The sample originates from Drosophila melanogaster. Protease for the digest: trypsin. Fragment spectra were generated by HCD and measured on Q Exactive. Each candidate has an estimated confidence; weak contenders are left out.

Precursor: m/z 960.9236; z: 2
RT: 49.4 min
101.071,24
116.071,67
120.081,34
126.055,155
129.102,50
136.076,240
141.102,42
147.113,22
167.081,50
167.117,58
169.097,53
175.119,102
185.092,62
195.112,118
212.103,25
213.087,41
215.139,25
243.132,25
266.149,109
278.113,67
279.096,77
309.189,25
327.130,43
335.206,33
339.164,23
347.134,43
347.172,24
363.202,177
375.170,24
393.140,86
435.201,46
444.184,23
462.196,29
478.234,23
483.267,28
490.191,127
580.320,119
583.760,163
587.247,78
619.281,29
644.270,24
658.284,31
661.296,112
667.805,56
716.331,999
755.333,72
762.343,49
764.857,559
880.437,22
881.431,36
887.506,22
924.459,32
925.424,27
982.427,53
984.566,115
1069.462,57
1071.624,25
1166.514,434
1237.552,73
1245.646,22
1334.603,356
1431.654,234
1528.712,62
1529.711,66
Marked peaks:
imm(Y): 136.076
PA-CO internal: 141.102
PS-H2O internal: 167.081
PP-CO internal: 167.117
PA internal: 169.097
y1: 175.119
PS internal: 185.092
PP internal: 195.112
DP internal: 213.087
PPA internal: 266.149
b3: 278.113
YD internal: 279.096
PPPA internal: 363.202
b4: 393.140
y3: 435.201
a5: 462.196
b5: 490.191
y10^2: 583.760
b6: 587.247
y11^2: 619.281
y5-NH3: 644.270
y5: 661.296
y12^2: 667.805
y13^2: 716.331
b8: 755.333
y6: 762.343
y14^2: 764.857
y8: 982.427
y9: 1069.462
y10: 1166.514
y11: 1237.552
y12: 1334.603
y13: 1431.654
y14: 1528.712
y14+i: 1529.711
Best hit: GGYDPPPAPSGYTPEMER
Conf.: 99%
Elemental formula: C84H121N21O29S
Calculated monoisotopic mass: 1919.8360 Da
Bonds covered: 12 of 17
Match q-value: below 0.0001
Measured neutral mass: 1919.833 Da
Residues the ladder does not order: G1-Y3, G11-Y12, P14-E15, M16-E17